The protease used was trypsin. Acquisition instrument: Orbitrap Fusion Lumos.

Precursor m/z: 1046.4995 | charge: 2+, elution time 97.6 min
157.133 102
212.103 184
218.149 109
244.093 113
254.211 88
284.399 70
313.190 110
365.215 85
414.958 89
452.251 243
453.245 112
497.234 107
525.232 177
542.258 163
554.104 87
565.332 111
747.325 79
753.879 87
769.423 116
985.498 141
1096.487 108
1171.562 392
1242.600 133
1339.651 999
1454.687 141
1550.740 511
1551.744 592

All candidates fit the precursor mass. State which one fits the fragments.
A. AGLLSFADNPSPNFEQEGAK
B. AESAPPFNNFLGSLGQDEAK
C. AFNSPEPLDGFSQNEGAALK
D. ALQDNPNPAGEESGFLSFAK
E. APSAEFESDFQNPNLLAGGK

It is D, ALQDNPNPAGEESGFLSFAK. Tally of matched b and y ions: 1 for A, 1 for B, 0 for C, 12 for D and 0 for E.

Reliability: confident, 99%
Fragment annotation: a2 at 157.133 | int. NP at 212.103 | y2 at 218.149 | int. QD at 244.093 | b3 at 313.190 | y3 at 365.215 | y4 at 452.251 | b5-NH3 at 525.232 | b5 at 542.258 | y5 at 565.332 | y7 at 769.423 | y9 at 985.498 | y11 at 1171.562 | y12 at 1242.600 | y13 at 1339.651 | y15 at 1550.740 | y15 iso1 at 1551.744